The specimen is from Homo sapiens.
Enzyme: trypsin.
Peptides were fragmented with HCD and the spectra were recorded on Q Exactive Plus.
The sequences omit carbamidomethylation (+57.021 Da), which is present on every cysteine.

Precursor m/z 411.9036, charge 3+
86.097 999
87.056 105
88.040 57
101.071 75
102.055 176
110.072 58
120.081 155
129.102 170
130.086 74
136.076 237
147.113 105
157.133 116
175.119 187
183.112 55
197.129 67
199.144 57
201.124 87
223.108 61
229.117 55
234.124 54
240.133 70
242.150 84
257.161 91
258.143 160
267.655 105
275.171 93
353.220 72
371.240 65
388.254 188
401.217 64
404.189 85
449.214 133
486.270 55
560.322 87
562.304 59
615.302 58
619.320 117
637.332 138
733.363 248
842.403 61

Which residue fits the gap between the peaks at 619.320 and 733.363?
Subtraction gives 114.043, which matches the residue mass of asparagine (N) (114.043).

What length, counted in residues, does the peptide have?
Residues: 10.

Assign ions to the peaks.
147.11  y1
275.17  y2
388.25  y3
449.21  b3
619.32  b5
733.36  b6
129.10  y1-H2O
130.09  y1-NH3
257.16  y2-H2O
258.14  y2-NH3
242.15  int(IQ)
86.10  imm L/I
87.06  imm N
101.07  imm Q
102.06  imm E
136.08  imm Y

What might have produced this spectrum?
- YRELGNIIQK | 99%